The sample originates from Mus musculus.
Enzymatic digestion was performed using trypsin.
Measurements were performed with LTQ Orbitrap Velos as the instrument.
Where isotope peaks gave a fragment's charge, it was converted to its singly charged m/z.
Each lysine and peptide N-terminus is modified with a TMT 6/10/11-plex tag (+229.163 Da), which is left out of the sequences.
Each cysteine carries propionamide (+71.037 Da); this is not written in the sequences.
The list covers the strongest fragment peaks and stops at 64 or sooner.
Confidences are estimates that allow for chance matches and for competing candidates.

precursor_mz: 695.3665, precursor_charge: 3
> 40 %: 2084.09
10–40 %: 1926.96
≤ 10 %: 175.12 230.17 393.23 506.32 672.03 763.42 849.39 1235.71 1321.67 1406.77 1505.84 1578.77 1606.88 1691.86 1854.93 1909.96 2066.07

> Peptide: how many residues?
The peptide has 14 residues.

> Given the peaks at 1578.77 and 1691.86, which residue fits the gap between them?
The residue mass of leucine or isoleucine (L/I) is 113.08, which matches the gap of 113.09.

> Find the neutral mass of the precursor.
2083.078 Da [(m/z − 1.00728) × 3].

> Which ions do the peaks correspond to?
175.12 → y1
849.39 → y7
1321.67 → y9
1578.77 → y12
1691.86 → y13
393.23 → b1
506.32 → b2
763.42 → b5
1235.71 → b7
1406.77 → b9
1505.84 → b10
1606.88 → b11
1909.96 → b13
2084.09 → parent
230.17 → whole tag

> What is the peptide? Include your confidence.
YLAADKDGNVTCER (99%)

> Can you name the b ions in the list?
b1, b2, b5, b7, b9, b10, b11 and b13.

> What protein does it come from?
Fascin (Fscn1, Q61553), residues 69 to 82.

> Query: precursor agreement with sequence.
Theoretical m/z = 695.3664, thus error = +0.1 ppm.

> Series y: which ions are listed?
y1, y7, y9, y12 and y13.